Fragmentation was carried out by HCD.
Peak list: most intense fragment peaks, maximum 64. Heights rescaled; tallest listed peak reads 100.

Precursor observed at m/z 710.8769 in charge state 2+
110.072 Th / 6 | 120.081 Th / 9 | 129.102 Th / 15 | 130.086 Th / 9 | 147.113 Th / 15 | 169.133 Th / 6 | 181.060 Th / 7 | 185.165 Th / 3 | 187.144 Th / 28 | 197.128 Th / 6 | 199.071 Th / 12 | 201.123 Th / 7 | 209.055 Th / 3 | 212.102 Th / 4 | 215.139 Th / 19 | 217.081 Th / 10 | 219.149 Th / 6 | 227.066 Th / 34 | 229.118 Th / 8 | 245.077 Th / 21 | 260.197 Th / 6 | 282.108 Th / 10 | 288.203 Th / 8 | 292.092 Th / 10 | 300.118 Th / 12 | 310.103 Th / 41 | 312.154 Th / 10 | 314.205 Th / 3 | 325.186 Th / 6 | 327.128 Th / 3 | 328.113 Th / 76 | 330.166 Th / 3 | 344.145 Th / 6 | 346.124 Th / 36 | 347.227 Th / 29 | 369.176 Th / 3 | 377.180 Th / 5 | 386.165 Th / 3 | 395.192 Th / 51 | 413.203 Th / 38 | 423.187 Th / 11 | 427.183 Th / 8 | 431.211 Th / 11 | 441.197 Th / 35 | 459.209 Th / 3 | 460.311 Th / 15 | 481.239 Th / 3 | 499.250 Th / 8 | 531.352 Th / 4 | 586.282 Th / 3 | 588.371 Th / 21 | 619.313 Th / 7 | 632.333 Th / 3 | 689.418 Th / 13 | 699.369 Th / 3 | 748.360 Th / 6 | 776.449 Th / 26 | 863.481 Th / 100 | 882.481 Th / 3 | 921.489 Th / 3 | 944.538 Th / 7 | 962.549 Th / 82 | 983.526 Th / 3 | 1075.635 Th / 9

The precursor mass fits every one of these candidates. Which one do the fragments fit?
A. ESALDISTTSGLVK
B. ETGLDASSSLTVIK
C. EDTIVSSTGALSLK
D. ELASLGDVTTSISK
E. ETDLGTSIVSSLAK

C, that is, EDTIVSSTGALSLK.

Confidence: 99%
Annotated peaks:
863.481 → y9
962.549 → y10
328.113 → b3-H2O
346.124 → b3
441.197 → b4-H2O
227.066 → b2-H2O
347.227 → y3
187.144 → internal TI-CO
776.449 → y8
245.077 → b2
588.371 → y6
215.139 → internal TI
460.311 → y4
147.113 → y1
129.102 → y1-H2O
689.418 → y7
431.211 → a4
312.154 → internal DTI-H2O
217.081 → a2
130.086 → y1-NH3
1075.635 → y11
201.123 → internal LS
944.538 → y10-H2O
260.197 → y2
197.128 → internal TI-H2O
531.352 → y5
314.205 → internal TIV
459.209 → b4
330.166 → internal DTI